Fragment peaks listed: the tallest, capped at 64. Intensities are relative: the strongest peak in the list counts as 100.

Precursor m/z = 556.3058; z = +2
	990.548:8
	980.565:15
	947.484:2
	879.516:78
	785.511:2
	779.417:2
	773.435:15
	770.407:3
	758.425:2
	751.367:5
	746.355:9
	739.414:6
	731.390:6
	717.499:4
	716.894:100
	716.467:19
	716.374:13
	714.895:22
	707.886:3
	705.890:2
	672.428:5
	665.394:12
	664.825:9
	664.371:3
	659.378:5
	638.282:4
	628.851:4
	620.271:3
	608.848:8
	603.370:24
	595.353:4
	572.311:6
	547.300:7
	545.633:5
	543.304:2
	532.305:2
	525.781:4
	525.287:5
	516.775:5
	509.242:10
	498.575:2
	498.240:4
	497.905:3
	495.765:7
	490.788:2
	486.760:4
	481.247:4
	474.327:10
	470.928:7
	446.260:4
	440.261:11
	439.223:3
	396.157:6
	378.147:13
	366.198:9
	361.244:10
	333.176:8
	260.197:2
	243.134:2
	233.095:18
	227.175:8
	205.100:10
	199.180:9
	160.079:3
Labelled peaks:
- 205.100: a2
- 233.095: b2
- 243.134: internal LE
- 260.197: y2
- 361.244: y3
- 378.147: b3-H2O
- 396.157: b3
- 440.261: y7++
- 474.327: y4
- 481.247: a4
- 490.788: y8++
- 509.242: b4
- 547.300: p-H2O++
- 603.370: y5
- 620.271: b5-H2O
- 638.282: b5
- 751.367: b6
- 879.516: y7
- 947.484: b8-H2O
- 980.565: y8
Best match: MTYLEITLK
Estimated probability: 99%
PTMs: none
Theoretical neutral mass: 1110.5995 Da
Mass error: -2.2 ppm
Matched intensity: 39%
Bond coverage: 7 of 8
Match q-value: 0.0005
Residues the ladder does not order: L8-K9

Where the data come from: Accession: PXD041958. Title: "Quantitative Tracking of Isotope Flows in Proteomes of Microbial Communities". Sample conditions: organism: acid mine drainage microbial community; material: biofilm; time: time point 0; setting: laboratory bioreactor, 40 °C, aerobic. The proteins had been digested by trypsin. MS instrument: LTQ Orbitrap Velos | fragmentation: CID.